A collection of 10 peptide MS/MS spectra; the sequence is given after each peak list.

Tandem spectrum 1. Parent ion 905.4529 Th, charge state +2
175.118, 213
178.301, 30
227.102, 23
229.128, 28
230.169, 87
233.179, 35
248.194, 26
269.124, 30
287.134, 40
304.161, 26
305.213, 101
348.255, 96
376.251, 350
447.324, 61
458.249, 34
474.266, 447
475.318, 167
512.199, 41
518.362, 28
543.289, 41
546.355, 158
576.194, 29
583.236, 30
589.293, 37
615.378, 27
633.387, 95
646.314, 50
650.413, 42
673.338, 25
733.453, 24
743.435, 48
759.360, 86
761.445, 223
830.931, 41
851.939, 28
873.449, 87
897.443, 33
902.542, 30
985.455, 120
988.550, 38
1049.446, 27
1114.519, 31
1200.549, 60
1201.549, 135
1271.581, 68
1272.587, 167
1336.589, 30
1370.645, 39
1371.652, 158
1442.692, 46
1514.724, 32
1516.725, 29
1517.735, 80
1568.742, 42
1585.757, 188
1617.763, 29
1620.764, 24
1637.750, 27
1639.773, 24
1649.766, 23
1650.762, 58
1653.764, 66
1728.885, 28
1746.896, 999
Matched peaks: 175.118 is y1 +R | 304.161 is y2 +E | 474.266 is y4 +AV | 589.293 is y5 +D | 1049.446 is y9 | 376.251 is b1 +(tmtpro)-A | 475.318 is b2 +V | 546.355 is b3 +A | 633.387 is b4 +S | 761.445 is b5 +Q | 287.134 is y2-NH3 | 759.360 is y7-CH4SO | 985.455 is y9-CH4SO | 1200.549 is y11-CH4SO | 1271.581 is y12-CH4SO | 1370.645 is y13-CH4SO | 615.378 is b4-H2O | 743.435 is b5-H2O | 1617.763 is b13-H2O | 348.255 is a1 | 447.324 is a2 | 518.362 is a3 | 733.453 is a5 | 873.449 is parent-CH4SO(2+) | 576.194 is internal-PESM(ox)D | 305.213 is cleaved tag
Match: (tmtpro)-AVASQPESM(ox)DAVER
P(correct): 99%
Runners-up: none found

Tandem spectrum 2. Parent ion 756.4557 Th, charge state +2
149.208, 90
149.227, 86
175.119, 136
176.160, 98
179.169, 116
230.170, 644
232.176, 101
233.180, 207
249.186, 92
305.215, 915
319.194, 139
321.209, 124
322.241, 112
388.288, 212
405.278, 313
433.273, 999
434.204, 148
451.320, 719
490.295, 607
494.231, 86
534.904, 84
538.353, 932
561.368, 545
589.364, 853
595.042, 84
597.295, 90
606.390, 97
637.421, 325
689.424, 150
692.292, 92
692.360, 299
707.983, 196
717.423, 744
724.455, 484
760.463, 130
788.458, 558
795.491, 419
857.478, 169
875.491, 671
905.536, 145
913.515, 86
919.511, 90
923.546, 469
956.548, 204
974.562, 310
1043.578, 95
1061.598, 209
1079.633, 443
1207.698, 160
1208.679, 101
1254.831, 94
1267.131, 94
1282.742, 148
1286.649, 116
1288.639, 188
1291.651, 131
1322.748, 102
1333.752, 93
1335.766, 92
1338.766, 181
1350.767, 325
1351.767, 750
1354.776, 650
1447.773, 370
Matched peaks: 451.320 is y1 +K(tmtpro) | 538.353 is y2 +S | 637.421 is y3 +V | 724.455 is y4 +S | 795.491 is y5 +A | 923.546 is y6 +Q | 1079.633 is y8 +GV | 433.273 is b1 +(tmtpro)-Q | 490.295 is b2 +G | 589.364 is b3 +V | 717.423 is b4 +Q | 788.458 is b5 +A | 875.491 is b6 +S | 974.562 is b7 +V | 1061.598 is b8 +S | 905.536 is y6-H2O | 857.478 is b6-H2O | 956.548 is b7-H2O | 1043.578 is b8-H2O | 405.278 is a1 | 561.368 is a3 | 689.424 is a4 | 760.463 is a5 | 305.215 is cleaved tag
Match: (tmtpro)-QGVQASVSK(tmtpro)
P(correct): 99%
Runners-up: none found

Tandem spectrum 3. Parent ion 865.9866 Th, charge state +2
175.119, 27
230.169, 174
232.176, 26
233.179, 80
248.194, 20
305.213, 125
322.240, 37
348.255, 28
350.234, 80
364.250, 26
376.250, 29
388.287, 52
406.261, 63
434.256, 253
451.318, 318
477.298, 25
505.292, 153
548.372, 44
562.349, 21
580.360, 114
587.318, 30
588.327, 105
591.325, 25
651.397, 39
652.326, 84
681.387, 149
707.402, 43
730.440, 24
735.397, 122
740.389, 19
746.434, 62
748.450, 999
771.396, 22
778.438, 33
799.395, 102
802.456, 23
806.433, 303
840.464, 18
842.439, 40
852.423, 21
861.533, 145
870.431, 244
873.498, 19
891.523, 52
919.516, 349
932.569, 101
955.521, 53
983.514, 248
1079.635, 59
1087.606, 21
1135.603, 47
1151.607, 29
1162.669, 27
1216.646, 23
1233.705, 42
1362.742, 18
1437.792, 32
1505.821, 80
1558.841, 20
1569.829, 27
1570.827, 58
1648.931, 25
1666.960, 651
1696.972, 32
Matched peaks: 451.318 is y1 +K(tmtpro) | 580.360 is y2 +E | 651.397 is y3 +A | 748.450 is y4 +P | 861.533 is y5 +L | 932.569 is y6 +A | 1079.635 is y7 +F | 434.256 is b1 +(tmtpro)-E | 505.292 is b2 +A | 652.326 is b3 +M(ox) | 799.395 is b4 +F | 870.431 is b5 +A | 983.514 is b6 +L | 1151.607 is b8 +PA | 562.349 is y2-H2O | 730.440 is y4-H2O | 1162.669 is y8-CH4SO | 1233.705 is y9-CH4SO | 588.327 is b3-CH4SO | 735.397 is b4-CH4SO | 806.433 is b5-CH4SO | 852.423 is b5-H2O | 919.516 is b6-CH4SO | 1087.606 is b8-CH4SO | 1216.646 is b9-CH4SO | 406.261 is a1 | 477.298 is a2 | 771.396 is a4 | 842.439 is a5 | 955.521 is a6 | 305.213 is cleaved tag
Match: (tmtpro)-EAM(ox)FALPAEK(tmtpro)
P(correct): 99%
Runners-up: none found

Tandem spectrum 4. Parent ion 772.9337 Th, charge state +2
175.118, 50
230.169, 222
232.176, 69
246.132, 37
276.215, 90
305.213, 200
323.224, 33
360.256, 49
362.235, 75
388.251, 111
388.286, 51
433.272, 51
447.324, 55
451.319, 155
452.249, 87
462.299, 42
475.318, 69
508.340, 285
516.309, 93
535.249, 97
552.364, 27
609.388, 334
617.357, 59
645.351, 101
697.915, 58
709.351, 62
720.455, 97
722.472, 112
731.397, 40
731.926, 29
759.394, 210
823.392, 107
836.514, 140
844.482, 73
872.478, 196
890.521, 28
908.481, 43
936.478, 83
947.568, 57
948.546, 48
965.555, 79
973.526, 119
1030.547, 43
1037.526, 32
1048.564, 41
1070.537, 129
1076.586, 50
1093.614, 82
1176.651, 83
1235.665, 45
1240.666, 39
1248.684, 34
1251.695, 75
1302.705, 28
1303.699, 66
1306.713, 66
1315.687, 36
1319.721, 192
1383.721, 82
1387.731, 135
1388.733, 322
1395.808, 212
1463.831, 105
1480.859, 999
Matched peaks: 451.319 is y1 +K(tmtpro) | 508.340 is y2 +G | 609.388 is y3 +T | 722.472 is y4 +I | 836.514 is y5 +N | 965.555 is y6 +E | 1093.614 is y7 +Q | 452.249 is b1 +(tmtpro)-M(ox) | 709.351 is b3 +QE | 823.392 is b4 +N | 936.478 is b5 +I | 1037.526 is b6 +T | 1076.586 is y7-NH3 | 516.309 is b2-CH4SO | 645.351 is b3-CH4SO | 759.394 is b4-CH4SO | 872.478 is b5-CH4SO | 973.526 is b6-CH4SO | 1030.547 is b7-CH4SO | 908.481 is a5 | 305.213 is cleaved tag
Match: (tmtpro)-M(ox)QENITGK(tmtpro)
P(correct): 99%
Runners-up: none found

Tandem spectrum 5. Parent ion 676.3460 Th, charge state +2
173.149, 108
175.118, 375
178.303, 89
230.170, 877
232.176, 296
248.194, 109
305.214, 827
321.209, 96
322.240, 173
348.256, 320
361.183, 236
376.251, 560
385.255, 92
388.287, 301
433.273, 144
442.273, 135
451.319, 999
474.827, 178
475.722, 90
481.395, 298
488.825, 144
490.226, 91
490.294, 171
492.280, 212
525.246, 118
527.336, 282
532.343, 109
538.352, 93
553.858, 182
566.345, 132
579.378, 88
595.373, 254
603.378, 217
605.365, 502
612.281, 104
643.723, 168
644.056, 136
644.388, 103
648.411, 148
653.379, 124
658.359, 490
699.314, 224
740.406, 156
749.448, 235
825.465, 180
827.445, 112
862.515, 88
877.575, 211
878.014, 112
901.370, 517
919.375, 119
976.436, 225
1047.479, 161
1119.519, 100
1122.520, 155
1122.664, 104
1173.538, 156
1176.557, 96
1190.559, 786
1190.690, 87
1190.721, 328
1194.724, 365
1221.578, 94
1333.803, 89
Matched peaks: 451.319 is y1 +K[+304.2071] | 566.345 is y2 +D | 653.379 is y3 +S | 740.406 is y4 +S | 827.445 is y5 +S | 976.436 is y6 +C[+45.9877] | 376.251 is b1 +[+304.2071]-A | 525.246 is b2 +C[+45.9877] | 612.281 is b3 +S | 699.314 is b4 +S | 901.370 is b6 +SD | 348.256 is a1 | 305.214 is cleaved tag
Match: [+304.2071]-AC[+45.9877]SSSDK[+304.2071]
P(correct): 90%
Runners-up: none found

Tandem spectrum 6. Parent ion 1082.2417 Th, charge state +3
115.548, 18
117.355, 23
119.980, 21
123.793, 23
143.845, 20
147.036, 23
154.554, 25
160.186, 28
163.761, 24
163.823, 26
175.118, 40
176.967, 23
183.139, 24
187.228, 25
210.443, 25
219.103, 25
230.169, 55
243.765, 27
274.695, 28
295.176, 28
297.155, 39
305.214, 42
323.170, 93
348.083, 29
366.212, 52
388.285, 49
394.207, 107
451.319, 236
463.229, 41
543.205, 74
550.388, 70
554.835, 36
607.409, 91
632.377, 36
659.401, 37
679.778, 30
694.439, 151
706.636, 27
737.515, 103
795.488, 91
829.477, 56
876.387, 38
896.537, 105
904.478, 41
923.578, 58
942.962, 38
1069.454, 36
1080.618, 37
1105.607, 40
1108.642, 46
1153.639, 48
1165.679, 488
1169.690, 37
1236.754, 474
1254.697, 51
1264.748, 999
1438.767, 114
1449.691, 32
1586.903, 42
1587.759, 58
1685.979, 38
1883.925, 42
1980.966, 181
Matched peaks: 451.319 is y1 +K[+304.2071] | 550.388 is y2 +V | 607.409 is y3 +G | 694.439 is y4 +S | 795.488 is y5 +T | 896.537 is y6 +T | 1153.639 is y9 +AGE | 1438.767 is y12 +PST | 1587.759 is y13 +C[+45.9877] | 1883.925 is y16 +PQA | 1980.966 is y17 +P | 737.515 is b1 +[+304.2071]-K[+304.2071] | 923.578 is b3 +GE | 554.835 is b5(2+) +QG | 1165.679 is b6 +G | 1264.748 is b7 +V | 1586.903 is b10 +PPQ | 829.477 is b11(2+) +A | 1236.754 is a7 | 297.155 is internal-PQA | 323.170 is internal-PPQ | 394.207 is internal-PPQA | 543.205 is internal-PPQAC[+45.9877] | 305.214 is cleaved tag
Match: [+304.2071]-K[+304.2071]GEQGGVPPQAC[+45.9877]PSTAGETTSGVK[+304.2071]
P(correct): 90%
Runners-up: none found

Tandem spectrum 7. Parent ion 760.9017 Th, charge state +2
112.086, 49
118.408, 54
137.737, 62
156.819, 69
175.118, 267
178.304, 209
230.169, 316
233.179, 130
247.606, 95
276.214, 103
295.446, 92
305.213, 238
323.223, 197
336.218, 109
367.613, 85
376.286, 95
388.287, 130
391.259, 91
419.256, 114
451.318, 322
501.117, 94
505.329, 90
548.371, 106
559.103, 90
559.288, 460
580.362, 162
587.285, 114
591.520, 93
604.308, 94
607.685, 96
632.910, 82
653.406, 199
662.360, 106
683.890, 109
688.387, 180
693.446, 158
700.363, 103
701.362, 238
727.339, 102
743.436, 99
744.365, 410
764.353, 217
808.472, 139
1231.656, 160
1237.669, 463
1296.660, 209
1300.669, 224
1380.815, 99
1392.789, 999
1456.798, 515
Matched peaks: 451.318 is y1 +K(tmtpro) | 580.362 is y2 +E | 693.446 is y3 +I | 808.472 is y4 +D | 419.256 is b1 +(tmtpro)-N | 764.353 is b4-CH4SO | 391.259 is a1 | 305.213 is cleaved tag
Match: (tmtpro)-NM(ox)M(ox)DIEK(tmtpro)
P(correct): 90%
Runners-up: none found

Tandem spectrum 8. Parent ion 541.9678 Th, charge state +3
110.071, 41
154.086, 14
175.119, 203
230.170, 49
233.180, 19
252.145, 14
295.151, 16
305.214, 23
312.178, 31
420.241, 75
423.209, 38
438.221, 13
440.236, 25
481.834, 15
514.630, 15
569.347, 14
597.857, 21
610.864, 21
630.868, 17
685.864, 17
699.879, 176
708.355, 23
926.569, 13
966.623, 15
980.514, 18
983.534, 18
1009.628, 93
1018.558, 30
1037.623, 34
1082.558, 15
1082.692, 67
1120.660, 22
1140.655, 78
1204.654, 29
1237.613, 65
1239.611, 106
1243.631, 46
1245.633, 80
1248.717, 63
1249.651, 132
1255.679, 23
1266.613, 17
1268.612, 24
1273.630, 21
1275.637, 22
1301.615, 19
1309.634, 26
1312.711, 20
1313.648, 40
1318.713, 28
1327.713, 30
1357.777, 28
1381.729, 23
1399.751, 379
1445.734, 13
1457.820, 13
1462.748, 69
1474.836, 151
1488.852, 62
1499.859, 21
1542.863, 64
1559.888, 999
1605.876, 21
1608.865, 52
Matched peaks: 175.119 is y1 +R | 312.178 is y2 +H | 440.236 is y3 +Q | 1204.654 is y7 | 420.241 is b1 +(tmtpro)-D | 1037.623 is b4 +K(tmtpro)AN | 1312.711 is b6 +M(ox)Q | 295.151 is y2-NH3 | 423.209 is y3-NH3 | 708.355 is y6-CH4SO | 1140.655 is y7-CH4SO | 1120.660 is b5-CH4SO | 1248.717 is b6-CH4SO | 1009.628 is a4 | 110.071 is H immonium | 305.214 is cleaved tag
Match: (tmtpro)-DK(tmtpro)ANM(ox)QHR
P(correct): 90%
Runners-up: none found

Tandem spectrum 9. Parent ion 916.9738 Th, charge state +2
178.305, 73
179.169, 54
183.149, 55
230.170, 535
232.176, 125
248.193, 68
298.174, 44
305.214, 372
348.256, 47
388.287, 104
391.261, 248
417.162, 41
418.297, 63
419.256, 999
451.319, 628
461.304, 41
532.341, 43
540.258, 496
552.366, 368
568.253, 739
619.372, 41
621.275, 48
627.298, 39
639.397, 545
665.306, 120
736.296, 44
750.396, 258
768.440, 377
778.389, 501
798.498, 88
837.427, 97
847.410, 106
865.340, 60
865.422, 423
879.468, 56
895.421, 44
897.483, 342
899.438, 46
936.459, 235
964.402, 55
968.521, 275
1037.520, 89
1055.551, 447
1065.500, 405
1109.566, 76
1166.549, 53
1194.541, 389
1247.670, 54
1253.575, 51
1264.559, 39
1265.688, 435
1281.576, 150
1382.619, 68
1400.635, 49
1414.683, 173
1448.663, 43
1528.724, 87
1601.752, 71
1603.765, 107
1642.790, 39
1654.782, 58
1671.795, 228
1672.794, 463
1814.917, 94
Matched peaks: 451.319 is y1 +K[+304.2071] | 552.366 is y2 +T | 639.397 is y3 +S | 768.440 is y4 +E | 897.483 is y5 +E | 968.521 is y6 +A | 1055.551 is y7 +S | 1265.688 is y9 +PL | 1414.683 is y10 +C[+45.9877] | 419.256 is b1 +[+304.2071]-N | 568.253 is b2 +C[+45.9877] | 665.306 is b3 +P | 778.389 is b4 +L | 865.422 is b5 +S | 936.459 is b6 +A | 1065.500 is b7 +E | 1194.541 is b8 +E | 1281.576 is b9 +S | 1382.619 is b10 +T | 879.468 is y5-H2O | 1247.670 is y9-H2O | 847.410 is b5-H2O | 1264.559 is b9-NH3 | 391.261 is a1 | 540.258 is a2 | 750.396 is a4 | 837.427 is a5 | 1166.549 is a8 | 1253.575 is a9 | 298.174 is internal-PLS | 417.162 is internal-SAEE | 627.298 is internal-PLSAEE | 305.214 is cleaved tag
Match: [+304.2071]-NC[+45.9877]PLSAEESTK[+304.2071]
P(correct): 90%
Runners-up: none found

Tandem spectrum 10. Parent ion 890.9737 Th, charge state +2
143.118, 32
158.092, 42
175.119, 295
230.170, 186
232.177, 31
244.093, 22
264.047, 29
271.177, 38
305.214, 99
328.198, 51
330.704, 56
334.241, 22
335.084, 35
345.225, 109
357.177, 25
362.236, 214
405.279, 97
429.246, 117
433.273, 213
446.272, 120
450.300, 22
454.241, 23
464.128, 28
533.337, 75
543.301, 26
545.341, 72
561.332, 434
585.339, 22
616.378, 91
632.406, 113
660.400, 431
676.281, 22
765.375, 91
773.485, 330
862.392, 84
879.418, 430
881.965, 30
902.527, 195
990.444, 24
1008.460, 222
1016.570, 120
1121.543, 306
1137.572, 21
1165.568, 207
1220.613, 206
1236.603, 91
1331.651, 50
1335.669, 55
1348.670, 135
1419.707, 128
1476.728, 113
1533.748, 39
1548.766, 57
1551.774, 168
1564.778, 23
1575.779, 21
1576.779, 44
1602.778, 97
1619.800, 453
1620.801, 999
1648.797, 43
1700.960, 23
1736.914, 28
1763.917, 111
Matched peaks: 175.119 is y1 +R | 345.225 is y3 +GI | 446.272 is y4 +T | 545.341 is y5 +V | 616.378 is y6 +A | 765.375 is y7 +C[+45.9877] | 879.418 is y8 +N | 1008.460 is y9 +E | 1121.543 is y10 +I | 1220.613 is y11 +V | 1348.670 is y12 +Q | 1419.707 is y13 +A | 362.236 is b1 +[+304.2071]-G | 433.273 is b2 +A | 561.332 is b3 +Q | 660.400 is b4 +V | 773.485 is b5 +I | 902.527 is b6 +E | 1016.570 is b7 +N | 1165.568 is b8 +C[+45.9877] | 1236.603 is b9 +A | 1335.669 is b10 +V | 158.092 is y1-NH3 | 271.177 is y2-NH3 | 328.198 is y3-NH3 | 429.246 is y4-NH3 | 862.392 is y8-NH3 | 990.444 is y9-H2O | 1331.651 is y12-NH3 | 334.241 is a1 | 405.279 is a2 | 533.337 is a3 | 632.406 is a4 | 1137.572 is a8 | 881.965 is parent-H2O(2+) | 244.093 is internal-EN | 264.047 is internal-NC[+45.9877] | 335.084 is internal-NC[+45.9877]A | 357.177 is internal-IEN | 464.128 is internal-ENC[+45.9877]A | 305.214 is cleaved tag
Match: [+304.2071]-GAQVIENC[+45.9877]AVTGIR
P(correct): 90%
Runners-up: none found

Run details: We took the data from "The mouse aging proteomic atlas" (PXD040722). Sample origin: Mus musculus. The proteins were cleaved with trypsin. Instrument = Orbitrap Fusion Lumos.